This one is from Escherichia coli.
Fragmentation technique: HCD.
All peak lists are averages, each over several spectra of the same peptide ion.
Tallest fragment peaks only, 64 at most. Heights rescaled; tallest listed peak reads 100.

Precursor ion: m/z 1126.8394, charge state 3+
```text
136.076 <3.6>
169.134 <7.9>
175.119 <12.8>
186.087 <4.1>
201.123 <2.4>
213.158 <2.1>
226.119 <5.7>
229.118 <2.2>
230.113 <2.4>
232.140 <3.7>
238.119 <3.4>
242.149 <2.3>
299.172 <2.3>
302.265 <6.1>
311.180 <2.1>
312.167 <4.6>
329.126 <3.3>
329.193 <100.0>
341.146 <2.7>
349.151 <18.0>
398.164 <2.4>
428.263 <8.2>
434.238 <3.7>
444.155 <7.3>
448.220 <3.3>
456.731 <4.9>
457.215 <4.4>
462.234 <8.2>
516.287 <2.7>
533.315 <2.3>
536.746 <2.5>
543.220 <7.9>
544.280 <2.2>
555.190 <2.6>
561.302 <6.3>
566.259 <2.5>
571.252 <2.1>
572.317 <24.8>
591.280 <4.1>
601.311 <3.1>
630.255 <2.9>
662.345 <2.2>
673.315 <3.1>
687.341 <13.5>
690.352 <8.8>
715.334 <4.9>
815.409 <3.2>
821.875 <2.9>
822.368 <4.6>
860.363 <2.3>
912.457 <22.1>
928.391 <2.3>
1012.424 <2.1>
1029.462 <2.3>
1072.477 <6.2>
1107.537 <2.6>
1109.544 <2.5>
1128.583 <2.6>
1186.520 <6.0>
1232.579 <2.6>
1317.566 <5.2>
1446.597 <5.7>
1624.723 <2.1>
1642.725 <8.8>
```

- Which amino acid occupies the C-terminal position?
  R, that is, arginine.

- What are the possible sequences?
  YGQIVEPAC(cam)DVSTQSTPVEMNC(cam)PQN(deam)GSVPGR - firm

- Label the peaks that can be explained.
  - 175.119: y1
- 232.140: y2
- 329.193: y3
- 428.263: y4
- 572.317: y6
- 687.341: y7
- 815.409: y8
- 912.457: y9
- 456.731: y9++
- 1072.477: y10
- 536.746: y10++
- 1186.520: y11
- 1317.566: y12
- 1446.597: y13
- 1642.725: y15
- 821.875: y15++
- 349.151: b3
- 462.234: b4
- 561.302: b5
- 690.352: b6
- 1232.579: b11
- 311.180: y3-H2O
- 312.167: y3-NH3
- 448.220: y9-NH3++
- 1624.723: y15-H2O
- 544.280: b5-NH3
- 673.315: b6-NH3
- 434.238: a4
- 533.315: a5
- 662.345: a6
- 186.087: int(GQ)
- 201.123: int(VE-CO)
- 213.158: int(IV)
- 226.119: int(PQ)
- 229.118: int(VE)
- 230.113: int(TQ)
- 242.149: int(QI)
- 299.172: int(GQI)
- 329.126: int(PAC(cam))
- 341.146: int(PQN(deam))
- 398.164: int(PQN(deam)G)
- 444.155: int(PAC(cam)D)
- 457.215: int(PVEM)
- 543.220: int(PAC(cam)DV)
- 571.252: int(PVEMN)
- 630.255: int(PAC(cam)DVS)
- 136.076: immonium Y
- 822.368: y15++ isotope

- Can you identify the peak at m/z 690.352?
  m/z 690.352 = b6; the first 6 residues (YGQIVE), charge 1+.

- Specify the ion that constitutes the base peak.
  m/z 329.193 is labelled y3, which refers to the last 3 residues (PGR), charge 1+.

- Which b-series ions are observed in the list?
  b3, b4, b5, b6 and b11.